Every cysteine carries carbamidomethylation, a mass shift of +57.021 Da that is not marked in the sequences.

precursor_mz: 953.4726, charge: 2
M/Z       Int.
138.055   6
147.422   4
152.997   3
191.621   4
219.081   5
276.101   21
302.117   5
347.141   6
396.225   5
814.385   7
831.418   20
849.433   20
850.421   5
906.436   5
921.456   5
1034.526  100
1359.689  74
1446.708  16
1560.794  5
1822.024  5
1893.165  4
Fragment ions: 219.081 is b2+, 276.101 is b3+, 347.141 is b4+, 396.225 is b5-CH4SO+, 1034.526 is y9+, 1359.689 is y12+, 1446.708 is y13+
Best candidate: AM[+15.9949]GALSPLDPASYSRPEK (very likely, 90%)
Molecular formula: C82H132N22O28S
Precursor error: +0.2 ppm
Intensity explained: 70%
Protein's organism: Trichoplusia ni
Observed mass: 1904.931 Da
Order not fixed by the main ion series: A1-M2, P7-D9, P10-K18

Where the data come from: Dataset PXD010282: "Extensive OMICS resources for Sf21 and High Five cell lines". The study covers Spodoptera frugiperda and Trichoplusia ni. Sample conditions: strain: High Five; material: cells; extract: tryptic peptides, high pH reversed-phase prefractionated; method: MaxQuant Andromeda peak list, HCD FTMS. The enzyme used for digestion was trypsin. Note that fragments of known charge are reported as if singly charged.